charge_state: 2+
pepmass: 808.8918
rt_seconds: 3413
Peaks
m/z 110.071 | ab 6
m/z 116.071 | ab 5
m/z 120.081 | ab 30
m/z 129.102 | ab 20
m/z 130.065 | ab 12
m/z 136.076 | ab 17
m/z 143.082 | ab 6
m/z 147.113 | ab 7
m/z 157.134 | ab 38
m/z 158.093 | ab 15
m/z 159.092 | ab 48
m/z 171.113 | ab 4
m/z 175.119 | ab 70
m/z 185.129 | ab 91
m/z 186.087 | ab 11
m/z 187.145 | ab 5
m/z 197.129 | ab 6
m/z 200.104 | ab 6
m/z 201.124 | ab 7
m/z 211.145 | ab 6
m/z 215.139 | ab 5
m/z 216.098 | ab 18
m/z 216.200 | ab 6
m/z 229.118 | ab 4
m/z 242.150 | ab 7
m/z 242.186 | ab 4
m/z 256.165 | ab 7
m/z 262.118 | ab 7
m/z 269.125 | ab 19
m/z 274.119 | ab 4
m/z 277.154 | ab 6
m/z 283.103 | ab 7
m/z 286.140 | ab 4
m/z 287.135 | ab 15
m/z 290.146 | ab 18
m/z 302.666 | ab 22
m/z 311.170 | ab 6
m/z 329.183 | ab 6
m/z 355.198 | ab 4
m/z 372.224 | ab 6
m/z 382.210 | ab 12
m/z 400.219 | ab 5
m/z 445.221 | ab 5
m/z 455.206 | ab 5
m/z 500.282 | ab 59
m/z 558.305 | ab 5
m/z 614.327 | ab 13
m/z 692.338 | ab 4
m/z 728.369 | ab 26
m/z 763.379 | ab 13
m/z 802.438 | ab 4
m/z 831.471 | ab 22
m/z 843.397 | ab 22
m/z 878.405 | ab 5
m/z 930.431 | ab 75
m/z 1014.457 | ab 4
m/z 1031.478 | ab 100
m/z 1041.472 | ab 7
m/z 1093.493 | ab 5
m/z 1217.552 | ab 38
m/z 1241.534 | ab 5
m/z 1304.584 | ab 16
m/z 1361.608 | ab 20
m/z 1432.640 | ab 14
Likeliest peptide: IAAGSWTSDNNPLDR [0.99]
Modified residues: none | Molecular formula: C68H105N21O25 | Calculated monoisotopic mass: 1615.7590 Da | Mass error: +6.2 ppm | Bond coverage: 12 of 14 | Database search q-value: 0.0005
Fragment assignments:
  143.082 AA internal
  157.134 a2
  158.093 y1-17
  159.092 imm W
  175.119 y1
  185.129 b2
  200.104 AAG internal
  201.124 LD-28 internal
  211.145 PL internal
  216.098 AGS internal
  229.118 LD internal
  256.165 b3
  274.119 SW internal
  287.135 AAGS internal
  290.146 y2
  372.224 a5
  382.210 b5-18
  400.219 b5
  500.282 y4
  614.327 y5
  728.369 y6
  843.397 y7
  930.431 y8
  1014.457 y9-17
  1031.478 y9
  1217.552 y10
  1304.584 y11
  1361.608 y12
  1432.640 y13

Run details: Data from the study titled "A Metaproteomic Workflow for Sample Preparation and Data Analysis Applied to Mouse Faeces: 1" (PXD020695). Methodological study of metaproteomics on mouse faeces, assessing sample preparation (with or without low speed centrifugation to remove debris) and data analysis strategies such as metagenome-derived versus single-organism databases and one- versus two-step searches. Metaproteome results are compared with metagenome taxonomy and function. Conditions of this sample: organism: mouse gut metagenome; material: faeces. The peptides result from digestion with trypsin. Recorded with HCD fragmentation (instrument: Q Exactive HF).